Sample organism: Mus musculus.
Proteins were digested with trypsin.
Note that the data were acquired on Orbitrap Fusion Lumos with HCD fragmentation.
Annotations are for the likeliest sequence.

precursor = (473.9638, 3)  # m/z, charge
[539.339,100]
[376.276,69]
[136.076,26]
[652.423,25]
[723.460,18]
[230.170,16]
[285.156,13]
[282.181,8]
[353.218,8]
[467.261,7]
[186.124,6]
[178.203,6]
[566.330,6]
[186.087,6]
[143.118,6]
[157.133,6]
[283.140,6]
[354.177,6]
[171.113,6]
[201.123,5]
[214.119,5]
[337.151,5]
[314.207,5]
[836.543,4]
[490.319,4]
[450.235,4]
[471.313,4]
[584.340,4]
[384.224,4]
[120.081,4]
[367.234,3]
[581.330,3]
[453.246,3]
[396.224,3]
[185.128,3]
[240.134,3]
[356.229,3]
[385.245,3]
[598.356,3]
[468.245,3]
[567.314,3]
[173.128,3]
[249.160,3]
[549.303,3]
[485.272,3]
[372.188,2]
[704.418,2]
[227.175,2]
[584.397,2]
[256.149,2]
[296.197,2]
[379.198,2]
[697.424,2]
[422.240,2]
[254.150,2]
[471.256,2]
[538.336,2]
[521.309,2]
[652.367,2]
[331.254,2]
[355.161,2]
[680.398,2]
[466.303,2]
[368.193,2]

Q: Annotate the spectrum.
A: y1 +K[+229.1629] = 376.276; y2 +Y = 539.339; y3 +L = 652.423; y4 +A = 723.460; y5 +L = 836.543; b2 +VA = 171.113; b3 +N = 285.156; b4 +V = 384.224; b5 +S = 471.256; b6 +L = 584.340; b7 +L = 697.424; b5-H2O = 453.246; b6-H2O = 566.330; b6-NH3 = 567.314; b7-NH3 = 680.398; a2 = 143.118; a4 = 356.229; int LA-CO = 157.133; int SL-CO = 173.128; int LA = 185.128; int AN = 186.087; int NV-CO = 186.124; int SL = 201.123; int NV = 214.119; int LL = 227.175; int SLL-H2O = 296.197; int SLL = 314.207; int ANVS = 372.188; int SLLA = 385.245; imm(Y) = 136.076; cleaved tag = 230.170

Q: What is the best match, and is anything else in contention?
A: VANVSLLALYK[+229.1629]
Match probability: 99%

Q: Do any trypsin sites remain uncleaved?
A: Zero.